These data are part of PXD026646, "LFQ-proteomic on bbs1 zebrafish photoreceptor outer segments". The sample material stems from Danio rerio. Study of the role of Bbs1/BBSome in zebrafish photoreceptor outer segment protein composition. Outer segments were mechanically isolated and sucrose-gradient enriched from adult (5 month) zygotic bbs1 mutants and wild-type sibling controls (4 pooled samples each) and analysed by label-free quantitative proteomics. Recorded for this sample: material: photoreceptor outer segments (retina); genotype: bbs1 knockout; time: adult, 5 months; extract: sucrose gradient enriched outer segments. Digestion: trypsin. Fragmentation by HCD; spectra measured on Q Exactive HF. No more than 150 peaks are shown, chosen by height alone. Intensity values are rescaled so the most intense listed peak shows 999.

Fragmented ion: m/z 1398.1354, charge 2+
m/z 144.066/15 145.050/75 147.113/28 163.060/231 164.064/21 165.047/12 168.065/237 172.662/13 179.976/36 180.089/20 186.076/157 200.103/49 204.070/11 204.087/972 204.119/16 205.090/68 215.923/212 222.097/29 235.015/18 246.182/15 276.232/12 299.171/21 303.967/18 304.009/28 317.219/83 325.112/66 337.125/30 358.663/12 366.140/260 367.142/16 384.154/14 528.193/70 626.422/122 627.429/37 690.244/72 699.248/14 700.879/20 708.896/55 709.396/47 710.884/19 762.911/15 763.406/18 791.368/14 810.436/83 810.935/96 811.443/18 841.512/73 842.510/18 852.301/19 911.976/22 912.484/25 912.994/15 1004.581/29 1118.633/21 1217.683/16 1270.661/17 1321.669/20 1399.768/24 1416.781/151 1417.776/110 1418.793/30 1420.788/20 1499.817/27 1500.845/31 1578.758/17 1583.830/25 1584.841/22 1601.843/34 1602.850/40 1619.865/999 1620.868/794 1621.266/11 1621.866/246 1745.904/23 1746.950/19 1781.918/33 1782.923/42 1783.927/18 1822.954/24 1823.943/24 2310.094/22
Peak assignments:
mz,ion
144.07,HexNAc fragment
147.11,y1
168.07,HexNAc-2H2O
186.08,HexNAc-H2O
200.10,b2
204.09,HexNAc
205.09,HexNAc M+1
246.18,y2
299.17,b3
317.22,y3
366.14,HexHexNAc
367.14,HexHexNAc M+1
528.19,Hex2HexNAc
626.42,y6
627.43,y6 M+1
708.90,Y0++
709.40,Y0++ M+1
791.37,b7
810.44,Y1++
810.94,Y1++ M+1
811.44,Y1++ M+2
841.51,y8
842.51,y8 M+1
911.98,Y2++
912.48,Y2++ M+1
912.99,Y2++ M+2
1004.58,y9
1118.63,y10
1217.68,y11
1270.66,b12
1416.78,Y0
1417.78,Y0 M+1
1619.87,Y1
1620.87,Y1 M+1
1621.87,Y1 M+2
1822.95,Y2
1823.94,Y2 M+1
Peptide matches:
1. AQVN(HexNAc2Hex6)YSQPLVAVK, probability 90%
Modifications: an N-glycan of composition HexNAc2Hex6 on N4 | Molecular formula: C116H191N19O59 | Theoretical neutral mass: 2794.2530 Da | Cleavages seen: 8 of 12 | Precursor neutral mass: 2794.256 Da | Order taken from the database: A1-Q2, S6-Q7, P8-V10